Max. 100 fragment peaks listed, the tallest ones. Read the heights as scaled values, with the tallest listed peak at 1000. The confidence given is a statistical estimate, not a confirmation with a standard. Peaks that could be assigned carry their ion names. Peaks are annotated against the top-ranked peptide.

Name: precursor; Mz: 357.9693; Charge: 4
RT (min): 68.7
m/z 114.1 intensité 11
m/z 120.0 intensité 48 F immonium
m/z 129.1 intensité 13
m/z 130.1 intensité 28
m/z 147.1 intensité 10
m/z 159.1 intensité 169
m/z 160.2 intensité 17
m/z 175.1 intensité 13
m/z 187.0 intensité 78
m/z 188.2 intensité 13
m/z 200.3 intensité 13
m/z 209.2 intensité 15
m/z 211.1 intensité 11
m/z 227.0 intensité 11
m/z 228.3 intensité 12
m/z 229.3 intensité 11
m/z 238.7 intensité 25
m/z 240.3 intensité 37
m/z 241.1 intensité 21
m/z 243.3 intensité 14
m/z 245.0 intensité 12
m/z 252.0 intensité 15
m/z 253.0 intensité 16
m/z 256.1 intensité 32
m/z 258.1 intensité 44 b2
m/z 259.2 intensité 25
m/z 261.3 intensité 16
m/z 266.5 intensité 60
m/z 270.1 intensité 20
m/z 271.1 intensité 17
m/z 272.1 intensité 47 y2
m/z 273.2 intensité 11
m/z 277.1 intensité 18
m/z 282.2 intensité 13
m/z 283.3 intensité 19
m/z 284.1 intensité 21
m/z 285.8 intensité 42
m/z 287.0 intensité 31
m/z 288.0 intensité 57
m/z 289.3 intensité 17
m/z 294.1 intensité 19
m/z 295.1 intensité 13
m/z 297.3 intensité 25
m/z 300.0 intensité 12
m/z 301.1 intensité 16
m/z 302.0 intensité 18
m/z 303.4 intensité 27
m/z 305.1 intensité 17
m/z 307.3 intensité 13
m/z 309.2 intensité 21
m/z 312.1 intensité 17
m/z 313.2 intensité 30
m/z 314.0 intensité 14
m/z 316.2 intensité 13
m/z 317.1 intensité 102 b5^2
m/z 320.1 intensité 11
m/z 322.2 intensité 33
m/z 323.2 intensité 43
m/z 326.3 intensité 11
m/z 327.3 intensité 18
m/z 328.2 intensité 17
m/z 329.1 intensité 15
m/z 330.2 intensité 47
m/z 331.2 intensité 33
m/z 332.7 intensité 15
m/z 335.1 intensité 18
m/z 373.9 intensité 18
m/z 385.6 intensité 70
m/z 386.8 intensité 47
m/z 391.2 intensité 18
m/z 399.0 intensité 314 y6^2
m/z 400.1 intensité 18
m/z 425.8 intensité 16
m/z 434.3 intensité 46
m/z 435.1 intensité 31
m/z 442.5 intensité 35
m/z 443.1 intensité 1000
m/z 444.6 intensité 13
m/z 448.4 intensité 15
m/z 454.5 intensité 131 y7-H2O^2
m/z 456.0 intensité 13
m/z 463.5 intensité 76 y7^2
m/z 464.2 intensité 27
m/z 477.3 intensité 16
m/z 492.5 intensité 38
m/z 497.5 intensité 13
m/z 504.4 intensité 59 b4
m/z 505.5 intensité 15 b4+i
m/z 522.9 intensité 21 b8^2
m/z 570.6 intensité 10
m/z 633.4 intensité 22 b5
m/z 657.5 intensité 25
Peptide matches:
1. KEVFELLK[+57.0215]IPR (prob. 0.75)
2. something unlisted (prob. 0.25)

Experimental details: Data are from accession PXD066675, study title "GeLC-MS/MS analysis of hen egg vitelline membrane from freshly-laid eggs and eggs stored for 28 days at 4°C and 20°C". The sample was taken from Gallus gallus. Recorded for this sample: strain: Lohmann Tradition laying hens; material: egg vitelline membrane; time: 28 days storage; treatment: storage at 20 °C. The enzyme used for digestion was trypsin. Measured on LTQ Orbitrap Velos. Fragment tolerance: 0.5 m/z.